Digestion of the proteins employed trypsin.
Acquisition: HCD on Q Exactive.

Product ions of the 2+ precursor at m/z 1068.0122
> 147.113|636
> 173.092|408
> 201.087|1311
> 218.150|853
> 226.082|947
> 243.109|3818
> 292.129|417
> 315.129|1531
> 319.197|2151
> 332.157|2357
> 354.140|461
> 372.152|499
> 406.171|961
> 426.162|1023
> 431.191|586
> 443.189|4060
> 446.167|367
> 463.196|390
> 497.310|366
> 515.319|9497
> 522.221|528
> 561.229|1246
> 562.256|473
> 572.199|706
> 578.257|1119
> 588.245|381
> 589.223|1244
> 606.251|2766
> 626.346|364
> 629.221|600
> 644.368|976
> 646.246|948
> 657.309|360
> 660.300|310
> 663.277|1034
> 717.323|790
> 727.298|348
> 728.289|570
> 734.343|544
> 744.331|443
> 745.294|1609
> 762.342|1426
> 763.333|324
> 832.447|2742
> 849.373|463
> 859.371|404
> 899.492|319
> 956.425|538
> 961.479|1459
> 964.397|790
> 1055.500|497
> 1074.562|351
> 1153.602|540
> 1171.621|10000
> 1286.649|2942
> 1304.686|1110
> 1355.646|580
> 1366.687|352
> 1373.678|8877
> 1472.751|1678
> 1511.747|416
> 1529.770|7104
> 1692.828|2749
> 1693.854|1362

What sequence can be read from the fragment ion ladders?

The precursor ion (m/z 1068.0122, charge 2+) has a neutral mass of 2134.010 Da.

y series, read from the C-terminus, beginning at water plus a proton (19.018):
y1 147.113: +128.095 = K
y2 218.150: +71.037 = A
y3 319.197: +101.047 = T
y5 515.319: +196.122 = a gap (could be P + V, in either order)
y 832.447: +317.128 = a gap (could be M + W, in either order)
y 961.479: +129.032 = E
y 1074.562: +113.083 = L/I
y 1171.621: +97.059 = P
y 1286.649: +115.028 = D
y 1373.678: +87.029 = S
y 1472.751: +99.073 = V
y 1529.770: +57.019 = G
y 1692.828: +163.058 = Y
Between the last y ion and the whole peptide (MH+): 442.19 = an unresolved gap

From the N-terminus, the b series, with one proton (1.007) as its origin:
b2 201.087: +200.080 = a gap (could be A + E, in either order)
b3 315.129: +114.042 = N
b4 443.189: +128.060 = Q
b5 606.251: +163.062 = Y
b6 663.277: +57.026 = G
b7 762.342: +99.065 = V
b8 849.373: +87.031 = S
b9 964.397: +115.024 = D

Reading, N- to C-terminus: [200.080 Da]NQYGVSDPLE[317.128 Da][196.122 Da]TAK (unresolved stretches are given as masses). Read L as L or I.

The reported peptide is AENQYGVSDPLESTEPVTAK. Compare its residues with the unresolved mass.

200.080 = AE (calculated 200.080)
317.128 = STE (calculated 317.122)
196.122 = PV (calculated 196.121)
The whole peptide comes to 2134.007 Da, against 2134.010 measured.

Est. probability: 99%
Peak annotations: {"y1": 147.113, "y2": 218.150, "y3": 319.197, "y5": 515.319, "y8": 832.447, "y9": 961.479, "y10": 1074.562, "y11": 1171.621, "y12": 1286.649, "y13": 1373.678, "y14": 1472.751, "y15": 1529.770, "y16": 1692.828, "b2": 201.087, "b3": 315.129, "b4": 443.189, "b5": 606.251, "b6": 663.277, "b7": 762.342, "b8": 849.373, "b9": 964.397, "y5-18": 497.310, "y6-18": 626.346, "y11-18": 1153.602, "y15-18": 1511.747, "b4-17": 426.162, "b5-18": 588.245, "b5-17": 589.223, "b6-17": 646.246, "b7-18": 744.331, "a2": 173.092, "a5": 578.257, "a7": 734.343, "NQ internal": 243.109, "QY internal": 292.129, "ENQ-18 internal": 354.140, "ENQ internal": 372.152, "NQY internal": 406.171, "NQYG internal": 463.196, "PLESTE internal": 657.309}